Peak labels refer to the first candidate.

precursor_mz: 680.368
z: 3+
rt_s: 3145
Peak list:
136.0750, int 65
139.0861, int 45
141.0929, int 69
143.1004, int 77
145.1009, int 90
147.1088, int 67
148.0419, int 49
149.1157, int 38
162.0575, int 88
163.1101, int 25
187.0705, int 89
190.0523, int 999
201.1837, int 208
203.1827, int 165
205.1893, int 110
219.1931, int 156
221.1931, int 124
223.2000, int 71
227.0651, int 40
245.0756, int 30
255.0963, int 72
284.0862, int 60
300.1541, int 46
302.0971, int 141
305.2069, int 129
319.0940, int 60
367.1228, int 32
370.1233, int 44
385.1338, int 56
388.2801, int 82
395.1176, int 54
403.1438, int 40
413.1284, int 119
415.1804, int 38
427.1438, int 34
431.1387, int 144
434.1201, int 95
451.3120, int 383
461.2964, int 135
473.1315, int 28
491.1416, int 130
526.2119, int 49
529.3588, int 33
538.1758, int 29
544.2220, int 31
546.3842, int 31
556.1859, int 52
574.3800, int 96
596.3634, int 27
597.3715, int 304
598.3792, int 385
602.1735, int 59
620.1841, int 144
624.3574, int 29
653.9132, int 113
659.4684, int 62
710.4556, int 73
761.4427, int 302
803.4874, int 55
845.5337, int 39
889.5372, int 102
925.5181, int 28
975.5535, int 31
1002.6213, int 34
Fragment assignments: y1 at 451.31, y2 at 598.38, y3 at 761.44, y4^2 at 597.37, y5^2 at 653.91, y6^2 at 710.46, y8^2 at 803.49, y10^2 at 925.52, b1 at 190.05, b2 at 319.09, b3 at 434.12, b4 at 491.14, b5 at 620.18, b2-CH4SO at 255.10, b3-CH4SO at 370.12, b4-CH4SO at 427.14, b4-H2O at 473.13, b5-CH4SO at 556.19, b5-H2O at 602.17, a1 at 162.06, internal GE at 187.07, internal ED-H2O at 227.07, internal ED at 245.08, internal EDG-H2O at 284.09, internal GEL at 300.15, internal EDG at 302.10, internal DGEL at 415.18, internal EDGE at 431.14, internal IK[iTRAQ8plex] at 546.38, internal K[iTRAQ8plex]Y at 596.36, internal LIK[iTRAQ8plex] at 659.47, imm(Y) at 136.08, tag ion at 305.21
Proposed peptide: [Acetyl]-M[Oxidation]EDGELIK[iTRAQ8plex]YFK[iTRAQ8plex] (confidence 99%)
Mods: acetylation on the N-terminus, oxidation on M1, an iTRAQ 8-plex tag on K8 and an iTRAQ 8-plex tag on K11
Theoretical neutral mass: 2038.0906 Da
Explained intensity: 66%
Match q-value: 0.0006
From protein: Translation initiation factor eIF2B subunit alpha (Eif2b1, Q64270)
Protein positions: 1-11
Order not shown by the fragments: none

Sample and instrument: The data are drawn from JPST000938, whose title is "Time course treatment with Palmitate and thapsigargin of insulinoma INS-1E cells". Species of origin: Rattus rattus. The protein sample was treated with trypsin for digestion. The mass spectrometer used was LTQ Orbitrap Velos, with HCD as the fragmentation method.